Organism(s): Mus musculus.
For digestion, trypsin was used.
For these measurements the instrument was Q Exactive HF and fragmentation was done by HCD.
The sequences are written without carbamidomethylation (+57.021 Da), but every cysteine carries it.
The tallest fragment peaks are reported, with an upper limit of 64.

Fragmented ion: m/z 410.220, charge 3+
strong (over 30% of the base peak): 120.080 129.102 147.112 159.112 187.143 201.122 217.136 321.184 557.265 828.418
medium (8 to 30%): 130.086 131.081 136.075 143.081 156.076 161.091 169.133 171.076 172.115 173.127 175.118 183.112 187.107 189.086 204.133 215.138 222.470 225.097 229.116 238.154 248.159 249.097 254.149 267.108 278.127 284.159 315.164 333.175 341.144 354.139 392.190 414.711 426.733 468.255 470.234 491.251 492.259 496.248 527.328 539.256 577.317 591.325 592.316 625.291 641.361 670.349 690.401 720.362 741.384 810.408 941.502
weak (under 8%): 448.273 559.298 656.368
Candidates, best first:
#1 VSTISALSHEGK - 99%
Modified residues: none | Formula: C52H89N15O19 | Theoretical neutral mass: 1227.6459 Da | Share of listed intensity explained: 37% | Backbone bonds with an ion: 10 of 11 | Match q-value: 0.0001 | Organism: Mus musculus | Measured neutral mass: 1227.638 Da | Order not fixed by the main ion series: V1-S2
Matched peaks: 129.102 = y1-H2O, 130.086 = y1-NH3, 147.112 = y1, 159.112 = a2, 187.107 = b2, 204.133 = y2, 315.164 = y3-H2O, 333.175 = y3, 354.139 = internal SHE, 414.711 = y8++, 470.234 = y4, 539.256 = y5-H2O, 557.265 = y5, 670.349 = y6, 741.384 = y7, 810.408 = y8-H2O, 828.418 = y8, 941.502 = y9